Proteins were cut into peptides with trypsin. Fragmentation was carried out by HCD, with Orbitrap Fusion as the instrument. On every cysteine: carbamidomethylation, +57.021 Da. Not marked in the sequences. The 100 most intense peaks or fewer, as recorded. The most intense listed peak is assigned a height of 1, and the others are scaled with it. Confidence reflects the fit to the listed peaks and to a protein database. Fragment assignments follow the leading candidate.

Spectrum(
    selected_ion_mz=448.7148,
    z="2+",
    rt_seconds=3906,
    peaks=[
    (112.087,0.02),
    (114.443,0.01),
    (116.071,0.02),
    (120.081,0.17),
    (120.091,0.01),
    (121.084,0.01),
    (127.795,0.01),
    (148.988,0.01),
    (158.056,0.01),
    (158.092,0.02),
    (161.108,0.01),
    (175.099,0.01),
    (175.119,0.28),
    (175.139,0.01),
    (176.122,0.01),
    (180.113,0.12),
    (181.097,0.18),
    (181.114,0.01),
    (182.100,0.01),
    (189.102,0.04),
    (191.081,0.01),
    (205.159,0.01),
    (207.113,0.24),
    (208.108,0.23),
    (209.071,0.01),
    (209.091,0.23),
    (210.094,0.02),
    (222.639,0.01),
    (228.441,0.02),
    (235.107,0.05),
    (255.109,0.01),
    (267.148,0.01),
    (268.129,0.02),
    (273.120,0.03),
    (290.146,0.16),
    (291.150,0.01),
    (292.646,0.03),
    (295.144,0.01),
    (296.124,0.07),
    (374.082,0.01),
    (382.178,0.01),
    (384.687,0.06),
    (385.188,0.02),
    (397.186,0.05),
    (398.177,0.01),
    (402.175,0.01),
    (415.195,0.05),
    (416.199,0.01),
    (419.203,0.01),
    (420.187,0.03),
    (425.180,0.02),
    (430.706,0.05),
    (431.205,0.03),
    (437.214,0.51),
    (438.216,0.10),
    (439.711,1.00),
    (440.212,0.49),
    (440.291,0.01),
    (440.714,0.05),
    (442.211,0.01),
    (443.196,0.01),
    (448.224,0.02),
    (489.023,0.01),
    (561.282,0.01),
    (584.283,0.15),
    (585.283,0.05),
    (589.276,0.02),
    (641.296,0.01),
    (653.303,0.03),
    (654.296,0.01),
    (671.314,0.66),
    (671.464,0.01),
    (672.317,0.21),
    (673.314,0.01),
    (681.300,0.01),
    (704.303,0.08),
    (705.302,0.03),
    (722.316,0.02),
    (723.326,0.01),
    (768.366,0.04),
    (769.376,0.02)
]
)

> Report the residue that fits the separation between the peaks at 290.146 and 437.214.
Between the peaks lies a gap of 147.068, matching phenylalanine (F), for which the residue mass is 147.068.

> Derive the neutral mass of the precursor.
Computed: 895.415 Da. Method: (m/z − 1.00728) × 2.

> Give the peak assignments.
175.119 y1, 290.146 y2, 437.214 y3, 584.283 y4, 292.646 y4++, 671.314 y5, 768.366 y6, 384.687 y6++, 722.316 b6, 158.092 y1-NH3, 273.120 y2-NH3, 419.203 y3-H2O, 420.187 y3-NH3, 653.303 y5-H2O, 208.108 b2-H2O, 209.091 b2-NH3, 295.144 b3-H2O, 296.124 b3-NH3, 442.211 b4-H2O, 443.196 b4-NH3, 589.276 b5-H2O, 704.303 b6-H2O, 439.711 p-H2O++, 207.113 internal SF-CO, 235.107 internal SF, 382.178 internal SFF, 112.087 Imm-R-NH3, 120.081 Imm-F, 121.084 Imm-F iso1, 176.122 y1 iso1, 210.094 b2-NH3 iso1, 291.150 y2 iso1, 385.188 y6++ iso1, 438.216 y3 iso1, 440.212 p-H2O++ iso1, 440.714 p-H2O++ iso2, 585.283 y4 iso1, 672.317 y5 iso1, 705.302 b6-H2O iso1, 723.326 b6 iso1, 769.376 y6 iso1

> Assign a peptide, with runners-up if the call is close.
QPSFFDR
Estimated confidence: secure, 99%

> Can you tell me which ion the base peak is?
m/z 439.711 represents p-H2O++, namely the whole peptide after loss of water.

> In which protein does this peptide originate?
Collagen alpha-2(VI) chain (Col6a2, A6JKC0), residues 1015 to 1021.